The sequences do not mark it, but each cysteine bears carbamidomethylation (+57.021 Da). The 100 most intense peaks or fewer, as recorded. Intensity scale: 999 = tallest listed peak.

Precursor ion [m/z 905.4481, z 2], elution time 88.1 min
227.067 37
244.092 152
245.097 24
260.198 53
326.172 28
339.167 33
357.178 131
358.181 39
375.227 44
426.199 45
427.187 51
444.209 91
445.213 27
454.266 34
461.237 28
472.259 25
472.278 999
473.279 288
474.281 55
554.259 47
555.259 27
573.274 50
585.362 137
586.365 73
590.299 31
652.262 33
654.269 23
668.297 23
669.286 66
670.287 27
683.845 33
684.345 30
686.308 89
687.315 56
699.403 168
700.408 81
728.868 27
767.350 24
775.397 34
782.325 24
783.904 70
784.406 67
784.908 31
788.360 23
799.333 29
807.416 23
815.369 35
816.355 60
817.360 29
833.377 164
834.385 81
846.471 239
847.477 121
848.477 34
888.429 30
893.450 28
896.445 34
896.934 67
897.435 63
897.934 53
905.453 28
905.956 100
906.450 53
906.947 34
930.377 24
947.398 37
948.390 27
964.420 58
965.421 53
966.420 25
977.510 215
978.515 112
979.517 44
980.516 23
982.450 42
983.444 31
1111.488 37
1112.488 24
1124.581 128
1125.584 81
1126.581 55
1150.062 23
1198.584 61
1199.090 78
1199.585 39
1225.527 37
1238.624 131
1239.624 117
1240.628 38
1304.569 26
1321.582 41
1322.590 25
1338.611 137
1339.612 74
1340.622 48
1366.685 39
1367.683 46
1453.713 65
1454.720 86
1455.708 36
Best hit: DQLSQNFMFNIPDLK, 99%
PTMs: none | Mass error: +2.7 ppm | Share of listed intensity explained: 86% | Bond coverage: 12 of 14 | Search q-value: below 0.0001 | Residues whose order the peaks leave open: D1-Q2, L14-K15
Marked peaks:
y2	260.20
y3	375.23
y4	472.28
y5	585.36
y6	699.40
y7	846.47
y8	977.51
y9	1124.58
y10	1238.62
y11	1366.69
y11^2	683.85
y12	1453.71
y13^2	783.90
b2	244.09
b3	357.18
b4	444.21
b6	686.31
b7	833.38
b8	964.42
b9	1111.49
b10	1225.53
b11	1338.61
y4-H2O	454.27
y13-NH3^2	775.40
b2-NH3	227.07
b3-H2O	339.17
b4-H2O	426.20
b4-NH3	427.19
b5-H2O	554.26
b6-H2O	668.30
b6-NH3	669.29
b7-H2O	815.37
b7-NH3	816.36
b8-NH3	947.40
b11-NH3	1321.58
parent-H2O^2	896.45
parent-NH3^2	896.93
internal-IPD	326.17
internal-FNIP	472.26
b2 isotope	245.10
b3 isotope	358.18
b4 isotope	445.21
y4 isotope	473.28
y4 2nd isotope	474.28
b5-H2O isotope	555.26
y5 isotope	586.37
b6-NH3 isotope	670.29
y11^2 isotope	684.35
b6 isotope	687.32
y6 isotope	700.41
y13^2 isotope	784.41
y13^2 2nd isotope	784.91
b7-NH3 isotope	817.36
b7 isotope	834.39
y7 isotope	847.48
y7 2nd isotope	848.48
parent-NH3^2 isotope	897.44
parent-NH3^2 2nd isotope	897.93
b8 isotope	965.42
b8 2nd isotope	966.42
y8 isotope	978.52
y8 2nd isotope	979.52
y8 3rd isotope	980.52
b9 isotope	1112.49
y9 isotope	1125.58
y9 2nd isotope	1126.58
y10 isotope	1239.62
y10 2nd isotope	1240.63
b11-NH3 isotope	1322.59
b11 isotope	1339.61
b11 2nd isotope	1340.62
y11 isotope	1367.68
y12 isotope	1454.72

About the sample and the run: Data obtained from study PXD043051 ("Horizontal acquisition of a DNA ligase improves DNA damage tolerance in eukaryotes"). Sample species: Adineta vaga. Recorded for this sample: material: whole animal soluble protein extract. Peptides were generated by digestion with trypsin. Instrument used: timsTOF Pro.